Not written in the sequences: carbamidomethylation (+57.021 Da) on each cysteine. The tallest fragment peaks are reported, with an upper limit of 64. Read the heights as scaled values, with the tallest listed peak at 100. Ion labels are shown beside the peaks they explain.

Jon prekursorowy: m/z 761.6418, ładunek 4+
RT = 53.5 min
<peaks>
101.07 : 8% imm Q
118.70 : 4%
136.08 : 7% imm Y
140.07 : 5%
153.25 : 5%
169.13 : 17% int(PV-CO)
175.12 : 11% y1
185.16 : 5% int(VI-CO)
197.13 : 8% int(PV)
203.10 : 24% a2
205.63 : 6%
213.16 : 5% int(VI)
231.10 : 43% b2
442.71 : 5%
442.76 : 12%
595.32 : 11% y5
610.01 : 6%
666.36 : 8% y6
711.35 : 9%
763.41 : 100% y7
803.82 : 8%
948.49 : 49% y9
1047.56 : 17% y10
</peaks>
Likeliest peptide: TEVTTEVNPHYTVSEPVIVGQPASVYAR - 0.90
Mods: none
Chemical formula: C135H211N35O45
Mass error: +2.7 ppm
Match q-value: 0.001
Protein match: Ig-like domain-containing protein (HMPREF9195_00510, A0AA87TFS6)
Location: 594-621
Neutral mass: 3042.538 Da
Stretches of unproven order: T1-E2, V3-I18, G20-Q21, S24-A27

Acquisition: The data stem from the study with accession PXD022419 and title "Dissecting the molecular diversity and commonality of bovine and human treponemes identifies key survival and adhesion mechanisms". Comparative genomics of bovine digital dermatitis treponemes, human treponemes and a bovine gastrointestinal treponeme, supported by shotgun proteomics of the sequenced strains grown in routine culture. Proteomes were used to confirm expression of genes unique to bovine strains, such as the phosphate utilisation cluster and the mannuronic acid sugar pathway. Conditions of this sample: material: cell pellet. enzyme=trypsin. The mass spectrometer was Q Exactive.